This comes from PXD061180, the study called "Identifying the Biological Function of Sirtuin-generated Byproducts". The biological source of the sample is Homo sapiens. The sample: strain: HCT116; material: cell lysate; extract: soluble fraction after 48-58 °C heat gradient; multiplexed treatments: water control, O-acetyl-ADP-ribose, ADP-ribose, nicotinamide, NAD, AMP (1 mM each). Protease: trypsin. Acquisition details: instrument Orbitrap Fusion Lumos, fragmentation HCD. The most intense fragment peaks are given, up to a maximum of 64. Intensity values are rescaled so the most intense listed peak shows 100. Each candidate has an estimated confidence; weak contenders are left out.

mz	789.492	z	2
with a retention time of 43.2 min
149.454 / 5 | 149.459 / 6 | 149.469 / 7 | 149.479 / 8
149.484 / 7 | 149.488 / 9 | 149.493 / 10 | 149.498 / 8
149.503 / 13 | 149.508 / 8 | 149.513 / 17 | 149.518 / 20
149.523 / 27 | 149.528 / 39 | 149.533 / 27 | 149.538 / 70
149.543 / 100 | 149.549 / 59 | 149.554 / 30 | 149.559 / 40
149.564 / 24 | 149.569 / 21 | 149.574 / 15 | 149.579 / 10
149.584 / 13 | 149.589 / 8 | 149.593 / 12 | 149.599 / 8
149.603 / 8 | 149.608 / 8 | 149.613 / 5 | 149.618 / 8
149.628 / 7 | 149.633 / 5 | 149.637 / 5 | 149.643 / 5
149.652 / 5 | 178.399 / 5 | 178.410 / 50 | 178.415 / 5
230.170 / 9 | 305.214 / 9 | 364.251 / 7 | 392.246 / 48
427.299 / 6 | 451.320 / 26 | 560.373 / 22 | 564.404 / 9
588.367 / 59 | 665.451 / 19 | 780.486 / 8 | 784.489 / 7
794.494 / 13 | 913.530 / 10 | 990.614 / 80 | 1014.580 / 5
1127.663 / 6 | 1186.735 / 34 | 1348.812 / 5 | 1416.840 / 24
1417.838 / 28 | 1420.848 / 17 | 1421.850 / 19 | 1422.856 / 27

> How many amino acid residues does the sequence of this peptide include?
Residues: 9.

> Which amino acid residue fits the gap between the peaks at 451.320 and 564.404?
The gap amounts to 113.084; the matching residue is leucine or isoleucine (L/I) at residue mass 113.084.

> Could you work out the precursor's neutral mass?
Evaluating 2 × (m/z − 1.00728) gives 1576.969 Da.

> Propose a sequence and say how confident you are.
[+304.2071]-SPVPVETLK[+304.2071] - very strong, 99%

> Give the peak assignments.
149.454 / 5 n/a | 149.459 / 6 n/a | 149.469 / 7 n/a | 149.479 / 8 n/a
149.484 / 7 n/a | 149.488 / 9 n/a | 149.493 / 10 n/a | 149.498 / 8 n/a
149.503 / 13 n/a | 149.508 / 8 n/a | 149.513 / 17 n/a | 149.518 / 20 n/a
149.523 / 27 n/a | 149.528 / 39 n/a | 149.533 / 27 n/a | 149.538 / 70 n/a
149.543 / 100 n/a | 149.549 / 59 n/a | 149.554 / 30 n/a | 149.559 / 40 n/a
149.564 / 24 n/a | 149.569 / 21 n/a | 149.574 / 15 n/a | 149.579 / 10 n/a
149.584 / 13 n/a | 149.589 / 8 n/a | 149.593 / 12 n/a | 149.599 / 8 n/a
149.603 / 8 n/a | 149.608 / 8 n/a | 149.613 / 5 n/a | 149.618 / 8 n/a
149.628 / 7 n/a | 149.633 / 5 n/a | 149.637 / 5 n/a | 149.643 / 5 n/a
149.652 / 5 n/a | 178.399 / 5 n/a | 178.410 / 50 n/a | 178.415 / 5 n/a
230.170 / 9 n/a | 305.214 / 9 intact tag | 364.251 / 7 a1 | 392.246 / 48 b1
427.299 / 6 n/a | 451.320 / 26 y1 | 560.373 / 22 a3 | 564.404 / 9 y2
588.367 / 59 b3 | 665.451 / 19 y3 | 780.486 / 8 precursor-H2O(2+) | 784.489 / 7 b5
794.494 / 13 y4 | 913.530 / 10 b6 | 990.614 / 80 y6 | 1014.580 / 5 b7
1127.663 / 6 b8 | 1186.735 / 34 y8 | 1348.812 / 5 n/a | 1416.840 / 24 n/a
1417.838 / 28 n/a | 1420.848 / 17 n/a | 1421.850 / 19 n/a | 1422.856 / 27 n/a

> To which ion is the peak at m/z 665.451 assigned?
That's y3 at m/z 665.451, in other words the last 3 residues (TLK), charge 1+.

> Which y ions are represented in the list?
y1, y2, y3, y4, y6 and y8.

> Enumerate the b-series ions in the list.
b1, b3, b5, b6, b7 and b8.

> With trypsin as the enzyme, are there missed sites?
No.